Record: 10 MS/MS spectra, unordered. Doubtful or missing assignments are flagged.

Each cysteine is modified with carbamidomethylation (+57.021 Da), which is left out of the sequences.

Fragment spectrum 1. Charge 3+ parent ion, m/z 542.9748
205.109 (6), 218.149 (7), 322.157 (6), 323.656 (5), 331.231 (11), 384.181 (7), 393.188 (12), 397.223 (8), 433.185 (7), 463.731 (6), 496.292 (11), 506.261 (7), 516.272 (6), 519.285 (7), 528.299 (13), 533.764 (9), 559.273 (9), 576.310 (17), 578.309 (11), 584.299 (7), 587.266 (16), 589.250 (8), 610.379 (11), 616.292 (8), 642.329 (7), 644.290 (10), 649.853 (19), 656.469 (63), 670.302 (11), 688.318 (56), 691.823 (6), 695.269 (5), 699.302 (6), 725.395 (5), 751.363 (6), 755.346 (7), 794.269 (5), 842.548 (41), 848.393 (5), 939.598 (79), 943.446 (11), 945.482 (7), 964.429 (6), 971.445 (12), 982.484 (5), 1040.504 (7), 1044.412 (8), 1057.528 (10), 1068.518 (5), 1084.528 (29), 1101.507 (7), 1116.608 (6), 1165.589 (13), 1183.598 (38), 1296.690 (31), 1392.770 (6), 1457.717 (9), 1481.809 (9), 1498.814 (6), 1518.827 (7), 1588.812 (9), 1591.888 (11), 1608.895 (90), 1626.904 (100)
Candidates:
#1 KDHS(-18.01)HTPWIVIIAK (prob. 45%)
#2 KD(-18.01)HSHTPWIVIIAK (prob. 30%)
#3 KDHSHT(-18.01)PWIVIIAK (prob. 15%)
The peaks do not settle the modification site.
Protein match: NEDD8-activating enzyme E1 regulatory subunit (Nae1, Q8VBW6)
Residues: 207-220
Taxon: Mus musculus
Marked peaks for the first candidate: 218.149 y2, 331.231 y3, 656.469 y6, 842.548 y7, 939.598 y8, 1498.814 y13, 587.266 b5, 688.318 b6, 393.188 b7^2, 971.445 b8, 1084.528 b9, 1183.598 b10, 1296.690 b11, 433.185 b4-NH3, 670.302 b6-H2O, 384.181 b7-H2O^2, 533.764 b9-H2O^2, 1165.589 b10-H2O, 559.273 a5, 943.446 a8, 1626.904 parent, 397.223 int PWI, 496.292 int PWIV

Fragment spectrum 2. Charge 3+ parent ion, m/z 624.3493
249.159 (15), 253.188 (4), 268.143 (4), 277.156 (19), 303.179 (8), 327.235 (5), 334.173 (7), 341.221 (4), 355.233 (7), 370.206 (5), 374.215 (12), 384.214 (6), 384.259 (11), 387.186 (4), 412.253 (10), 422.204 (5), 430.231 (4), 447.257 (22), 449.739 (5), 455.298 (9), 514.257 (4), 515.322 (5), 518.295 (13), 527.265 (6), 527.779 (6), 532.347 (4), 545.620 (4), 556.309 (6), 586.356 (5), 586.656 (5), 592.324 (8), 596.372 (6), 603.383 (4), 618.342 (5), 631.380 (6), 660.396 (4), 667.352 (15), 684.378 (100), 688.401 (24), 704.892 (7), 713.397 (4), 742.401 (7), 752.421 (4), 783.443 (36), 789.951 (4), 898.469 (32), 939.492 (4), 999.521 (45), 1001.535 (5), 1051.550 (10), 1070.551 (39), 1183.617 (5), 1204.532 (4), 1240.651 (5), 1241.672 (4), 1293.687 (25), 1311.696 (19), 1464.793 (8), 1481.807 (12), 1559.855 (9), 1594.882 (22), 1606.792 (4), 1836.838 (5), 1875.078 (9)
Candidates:
#1 LYIGLAGLATDVQT(-18.01)VAQR (prob. 85%)
#2 other (prob. 15%)
PTMs: dehydration on T14
Protein match: Proteasome subunit beta type-3 (Psmb3, Q9R1P1)
Residues: 49-66
Taxon: Mus musculus
Marked peaks: 303.179 y2, 374.215 y3, 556.309 y5, 684.378 y6, 783.443 y7, 898.469 y8, 449.739 y8^2, 999.521 y9, 1070.551 y10, 592.324 y11^2, 1240.651 y12, 1311.696 y13, 1481.807 y15, 1594.882 y16, 586.656 y17^3, 277.156 b2, 447.257 b4, 631.380 b6, 688.401 b7, 667.352 y6-NH3, 527.265 y10-NH3^2, 1293.687 y13-H2O, 1464.793 y15-NH3, 249.159 a2, 603.383 a6, 618.342 parent-H2O^3, 334.173 int YIG, 355.233 int IGLA, 387.186 int ATDV

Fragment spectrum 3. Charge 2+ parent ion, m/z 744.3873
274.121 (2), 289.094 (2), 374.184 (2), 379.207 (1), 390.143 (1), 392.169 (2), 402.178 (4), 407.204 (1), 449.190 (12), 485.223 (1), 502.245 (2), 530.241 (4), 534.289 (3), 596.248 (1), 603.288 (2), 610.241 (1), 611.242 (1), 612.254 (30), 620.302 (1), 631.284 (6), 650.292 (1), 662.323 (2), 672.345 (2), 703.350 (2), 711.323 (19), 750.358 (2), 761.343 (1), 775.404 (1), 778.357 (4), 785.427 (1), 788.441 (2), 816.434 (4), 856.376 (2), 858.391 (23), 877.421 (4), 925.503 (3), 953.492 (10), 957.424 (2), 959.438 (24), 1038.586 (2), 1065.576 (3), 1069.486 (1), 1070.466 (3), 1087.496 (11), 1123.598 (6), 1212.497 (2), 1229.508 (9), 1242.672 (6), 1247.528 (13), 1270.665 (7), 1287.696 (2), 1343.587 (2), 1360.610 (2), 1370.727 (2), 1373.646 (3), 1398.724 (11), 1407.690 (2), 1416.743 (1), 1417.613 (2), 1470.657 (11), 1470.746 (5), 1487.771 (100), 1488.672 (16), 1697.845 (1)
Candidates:
#1 YSRPAQLHIGFQA (prob. 90%)
PTMs: none
Protein match: Ubiquitin-like modifier-activating enzyme 1 (Uba1, Q02053)
Residues: 323-335
Taxon: Mus musculus
Marked peaks: 672.345 y6, 785.427 y7, 407.204 b3, 703.350 b6, 816.434 b7, 953.492 b8, 1123.598 b10, 1270.665 b11, 1398.724 b12, 379.207 a3, 788.441 a7, 925.503 a8, 1242.672 a11, 1370.727 a12, 1487.771 parent

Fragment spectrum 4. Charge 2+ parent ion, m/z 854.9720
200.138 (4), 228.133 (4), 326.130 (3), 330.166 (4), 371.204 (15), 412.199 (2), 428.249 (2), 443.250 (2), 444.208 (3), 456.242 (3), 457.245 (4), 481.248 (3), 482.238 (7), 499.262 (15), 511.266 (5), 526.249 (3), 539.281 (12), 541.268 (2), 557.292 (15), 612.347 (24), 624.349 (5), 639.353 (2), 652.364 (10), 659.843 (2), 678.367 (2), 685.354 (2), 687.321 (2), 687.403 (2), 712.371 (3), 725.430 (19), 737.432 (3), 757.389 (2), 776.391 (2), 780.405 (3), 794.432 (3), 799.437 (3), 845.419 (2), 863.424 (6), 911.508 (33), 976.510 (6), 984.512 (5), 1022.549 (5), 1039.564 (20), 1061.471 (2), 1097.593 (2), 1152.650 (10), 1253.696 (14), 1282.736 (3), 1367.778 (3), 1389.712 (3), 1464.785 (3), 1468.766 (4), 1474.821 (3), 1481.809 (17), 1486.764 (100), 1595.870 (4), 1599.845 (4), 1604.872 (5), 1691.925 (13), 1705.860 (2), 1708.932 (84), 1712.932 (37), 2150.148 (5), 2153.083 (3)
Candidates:
#1 NIDITLQWLIQHSK (prob. 99%)
PTMs: none
Marked peaks: 371.204 y3, 499.262 y4, 612.347 y5, 725.430 y6, 911.508 y7, 1039.564 y8, 1152.650 y9, 1253.696 y10, 1481.809 y12, 228.133 b2, 456.242 b4, 557.292 b5, 984.512 b8, 1097.593 b9, 481.248 y4-H2O, 482.238 y4-NH3, 1022.549 y8-NH3, 1464.785 y12-NH3, 326.130 b3-NH3, 539.281 b5-H2O, 652.364 b6-H2O, 200.138 a2, 428.249 a4, 1708.932 parent, 330.166 int DIT, 443.250 int IDIT

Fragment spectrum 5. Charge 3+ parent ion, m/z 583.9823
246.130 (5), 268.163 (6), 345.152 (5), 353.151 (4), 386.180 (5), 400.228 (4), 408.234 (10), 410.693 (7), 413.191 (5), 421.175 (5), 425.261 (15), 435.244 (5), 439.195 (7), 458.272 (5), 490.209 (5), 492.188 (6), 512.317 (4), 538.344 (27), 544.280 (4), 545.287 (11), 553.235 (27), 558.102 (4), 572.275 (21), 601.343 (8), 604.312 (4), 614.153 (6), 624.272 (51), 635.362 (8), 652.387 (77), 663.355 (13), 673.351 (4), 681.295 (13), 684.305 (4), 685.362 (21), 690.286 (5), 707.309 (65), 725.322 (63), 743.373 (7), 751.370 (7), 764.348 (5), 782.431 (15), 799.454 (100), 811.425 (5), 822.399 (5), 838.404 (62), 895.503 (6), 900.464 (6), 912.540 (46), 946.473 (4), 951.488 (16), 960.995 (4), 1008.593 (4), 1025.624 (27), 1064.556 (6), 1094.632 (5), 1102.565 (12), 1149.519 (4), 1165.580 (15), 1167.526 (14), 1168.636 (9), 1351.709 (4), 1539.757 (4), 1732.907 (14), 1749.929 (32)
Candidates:
#1 QAQENAT(-18.01)LLFNIHLR (prob. 65%)
#2 QAQE(-18.01)NATLLFNIHLR (prob. 20%)
The peaks do not settle the modification site.
Protein match: DNA-directed RNA polymerase II subunit RPB1 (Polr2a, P08775)
Residues: 1032-1046
Taxon: Mus musculus
Marked peaks for the first candidate: 425.261 y3, 538.344 y4, 652.387 y5, 799.454 y6, 400.228 y6^2, 912.540 y7, 1025.624 y8, 725.322 b7, 838.404 b8, 951.488 b9, 408.234 y3-NH3, 635.362 y5-NH3, 782.431 y6-NH3, 1008.593 y8-NH3, 439.195 b4-H2O, 553.235 b5-H2O, 624.272 b6-H2O, 707.309 b7-H2O, 1749.929 parent, 268.163 int AT(-18.01)L

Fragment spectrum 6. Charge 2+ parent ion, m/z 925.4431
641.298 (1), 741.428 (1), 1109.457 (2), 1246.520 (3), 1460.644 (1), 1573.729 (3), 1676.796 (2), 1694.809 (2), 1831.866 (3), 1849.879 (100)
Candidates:
#1 LYIQM(+15.99)EYCEKSTLR (prob. 60%)
#2 other (prob. 40%)
Marked peaks: 1460.644 y11, 1573.729 y12, 1246.520 b9, 1849.879 parent

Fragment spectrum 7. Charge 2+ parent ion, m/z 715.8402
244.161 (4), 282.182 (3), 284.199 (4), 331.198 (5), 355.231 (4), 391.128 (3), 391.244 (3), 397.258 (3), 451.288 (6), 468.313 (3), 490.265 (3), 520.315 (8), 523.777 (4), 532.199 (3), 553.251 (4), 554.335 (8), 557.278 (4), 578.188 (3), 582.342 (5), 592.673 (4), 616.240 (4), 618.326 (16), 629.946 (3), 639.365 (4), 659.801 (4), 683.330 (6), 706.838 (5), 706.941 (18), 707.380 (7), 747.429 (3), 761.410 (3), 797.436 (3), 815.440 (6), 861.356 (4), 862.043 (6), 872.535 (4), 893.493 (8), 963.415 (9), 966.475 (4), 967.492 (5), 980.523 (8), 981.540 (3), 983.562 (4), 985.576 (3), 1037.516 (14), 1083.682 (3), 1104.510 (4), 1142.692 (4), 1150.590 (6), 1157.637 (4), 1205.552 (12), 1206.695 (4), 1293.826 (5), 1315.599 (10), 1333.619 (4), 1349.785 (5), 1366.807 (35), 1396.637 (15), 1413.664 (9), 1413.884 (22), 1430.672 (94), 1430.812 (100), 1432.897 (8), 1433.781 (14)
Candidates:
#1 PQTECYAHLSPK (prob. 65%)
#2 other (prob. 35%)
Marked peaks: 244.161 y2, 331.198 y3, 815.440 y7, 1104.510 y9, 1205.552 y10, 1333.619 y11, 616.240 b5, 797.436 y7-H2O, 1315.599 y11-H2O, 706.838 parent-H2O^2, 1430.672 parent

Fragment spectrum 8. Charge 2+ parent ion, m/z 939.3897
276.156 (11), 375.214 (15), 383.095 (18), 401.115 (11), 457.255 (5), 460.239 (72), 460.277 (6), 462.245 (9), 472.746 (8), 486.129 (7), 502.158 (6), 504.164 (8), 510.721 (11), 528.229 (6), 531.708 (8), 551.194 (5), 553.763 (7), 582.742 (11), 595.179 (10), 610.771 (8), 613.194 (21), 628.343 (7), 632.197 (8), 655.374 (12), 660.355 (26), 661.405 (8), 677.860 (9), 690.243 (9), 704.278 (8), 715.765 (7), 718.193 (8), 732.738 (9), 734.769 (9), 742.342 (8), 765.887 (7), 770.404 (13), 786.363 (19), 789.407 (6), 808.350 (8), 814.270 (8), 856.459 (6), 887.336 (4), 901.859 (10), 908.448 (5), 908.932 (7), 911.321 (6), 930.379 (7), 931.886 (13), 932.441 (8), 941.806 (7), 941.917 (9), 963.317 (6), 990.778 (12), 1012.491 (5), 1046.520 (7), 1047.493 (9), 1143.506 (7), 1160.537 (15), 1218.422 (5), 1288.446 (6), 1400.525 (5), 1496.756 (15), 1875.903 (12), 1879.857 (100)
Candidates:
#1 CQ(-17.03)ETESNEEQSISPEK (prob. 40%)
#2 other (prob. 60%)
Marked peaks: 276.156 y2, 460.239 y4, 660.355 y6, 1160.537 y10, 401.115 b3, 502.158 b4, 1218.422 b10, 770.404 y7-H2O, 1143.506 y10-NH3, 383.095 b3-H2O, 613.194 b5-H2O, 814.270 b7-H2O, 1288.446 b11-NH3, 1400.525 b12-H2O, 930.379 parent-H2O^2

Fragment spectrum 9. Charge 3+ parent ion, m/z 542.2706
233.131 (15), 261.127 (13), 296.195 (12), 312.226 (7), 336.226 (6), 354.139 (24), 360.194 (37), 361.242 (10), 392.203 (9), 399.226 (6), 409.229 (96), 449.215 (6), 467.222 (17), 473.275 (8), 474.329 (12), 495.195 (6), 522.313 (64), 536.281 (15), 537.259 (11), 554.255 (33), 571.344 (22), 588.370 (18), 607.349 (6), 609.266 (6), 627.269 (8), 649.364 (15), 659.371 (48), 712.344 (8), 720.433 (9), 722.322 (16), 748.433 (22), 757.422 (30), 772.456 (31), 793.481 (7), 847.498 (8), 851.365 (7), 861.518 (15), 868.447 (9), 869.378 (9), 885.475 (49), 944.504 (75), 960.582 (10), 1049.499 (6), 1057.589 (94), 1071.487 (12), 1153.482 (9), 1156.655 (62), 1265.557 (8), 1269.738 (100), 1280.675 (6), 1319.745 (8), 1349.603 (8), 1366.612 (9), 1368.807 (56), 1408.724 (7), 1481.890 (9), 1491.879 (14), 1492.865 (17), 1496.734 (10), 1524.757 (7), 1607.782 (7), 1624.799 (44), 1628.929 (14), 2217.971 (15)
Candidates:
#1 TDHLSWE(-18.01)WNLTIK (prob. 90%)
PTMs: dehydration on E7
Protein match: Rho GDP-dissociation inhibitor 1 (Arhgdia, Q99PT1)
Residues: 187-199
Taxon: Mus musculus
Marked peaks: 361.242 y3, 474.329 y4, 588.370 y5, 885.475 y7, 536.281 y8^2, 1408.724 y11, 354.139 b3, 467.222 b4, 554.255 b5, 851.365 b7, 571.344 y5-NH3, 757.422 y6-NH3, 868.447 y7-NH3, 449.215 b4-H2O, 722.322 b6-H2O, 1624.799 parent

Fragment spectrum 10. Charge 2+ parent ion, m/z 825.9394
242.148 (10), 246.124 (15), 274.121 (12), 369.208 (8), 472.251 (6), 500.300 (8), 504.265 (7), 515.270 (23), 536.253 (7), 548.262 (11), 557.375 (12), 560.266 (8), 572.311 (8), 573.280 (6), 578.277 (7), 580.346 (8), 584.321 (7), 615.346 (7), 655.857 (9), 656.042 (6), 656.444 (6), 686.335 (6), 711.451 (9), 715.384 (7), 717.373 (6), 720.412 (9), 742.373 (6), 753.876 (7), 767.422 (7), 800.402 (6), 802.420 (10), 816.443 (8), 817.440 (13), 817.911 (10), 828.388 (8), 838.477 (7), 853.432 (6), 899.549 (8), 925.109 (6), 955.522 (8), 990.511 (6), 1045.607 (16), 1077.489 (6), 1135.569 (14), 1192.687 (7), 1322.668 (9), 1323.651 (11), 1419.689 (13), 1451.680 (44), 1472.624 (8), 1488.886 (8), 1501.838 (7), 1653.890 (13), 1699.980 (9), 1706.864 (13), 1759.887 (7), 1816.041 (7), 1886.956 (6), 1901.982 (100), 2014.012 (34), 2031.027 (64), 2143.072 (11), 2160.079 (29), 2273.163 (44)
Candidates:
#1 CIANFFNQVLVLGR (prob. 80%)
#2 other (prob. 20%)
Marked peaks: 557.375 y5, 656.444 y6, 1045.607 y9, 1192.687 y10, 274.121 b2, 1077.489 b9-NH3, 246.124 a2

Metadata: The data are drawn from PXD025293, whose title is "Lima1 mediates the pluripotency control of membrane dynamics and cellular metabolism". The analysed material came from Mus musculus. The protease used was trypsin. Recorded on timsTOF Pro. Fragment peaks have been charge-reduced to 1+ wherever their charge could be determined.